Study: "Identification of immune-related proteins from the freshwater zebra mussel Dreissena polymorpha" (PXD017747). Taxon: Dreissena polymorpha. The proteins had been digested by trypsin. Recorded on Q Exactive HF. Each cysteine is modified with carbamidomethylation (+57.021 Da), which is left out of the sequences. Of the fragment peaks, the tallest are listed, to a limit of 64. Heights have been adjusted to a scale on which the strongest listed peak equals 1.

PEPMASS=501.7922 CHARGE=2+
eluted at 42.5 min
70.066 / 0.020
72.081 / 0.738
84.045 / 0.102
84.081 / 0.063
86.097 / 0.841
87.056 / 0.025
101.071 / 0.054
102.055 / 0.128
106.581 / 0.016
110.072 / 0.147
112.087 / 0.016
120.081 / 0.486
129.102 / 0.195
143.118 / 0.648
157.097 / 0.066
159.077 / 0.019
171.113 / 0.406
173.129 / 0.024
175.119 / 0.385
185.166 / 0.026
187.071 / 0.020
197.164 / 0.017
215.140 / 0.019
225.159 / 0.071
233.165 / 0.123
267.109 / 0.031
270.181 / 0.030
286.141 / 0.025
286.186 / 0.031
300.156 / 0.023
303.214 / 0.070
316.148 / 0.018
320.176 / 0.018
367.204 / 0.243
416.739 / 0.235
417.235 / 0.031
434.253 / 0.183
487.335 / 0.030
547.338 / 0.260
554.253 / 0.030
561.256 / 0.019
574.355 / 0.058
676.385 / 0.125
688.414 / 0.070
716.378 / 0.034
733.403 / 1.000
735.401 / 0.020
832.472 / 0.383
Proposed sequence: GLVGEIMKR [99%]
Modified residues: none; Theoretical neutral mass: 1001.5692 Da; Precursor error: +0.7 ppm; Bonds covered: 7 of 8; Protein match: Nucleoside diphosphate kinase (DPMN_116739, A0A9D4KPC5); Residues: 21-29; Measured neutral mass: 1001.570 Da
Labelled peaks: y6 (733.403) | imm L/I (86.097) | imm V (72.081) | a2 (143.118) | b2 (171.113) | y1 (175.119) | y7 (832.472) | y4 (547.338) | y6^2 (367.204) | y7^2 (416.739) | int(VG-28) (129.102) | y3 (434.253) | imm E (102.055) | y5 (676.385) | imm E-18 (84.045) | y2 (303.214) | int(VG) (157.097) | imm K-17 (84.081) | y6-17 (716.378) | y2-17 (286.186) | b3 (270.181) | int(VGE) (286.141) | int(GEI) (300.156) | int(GE) (187.071) | int(GE-28) (159.077) | imm R-17 (112.087)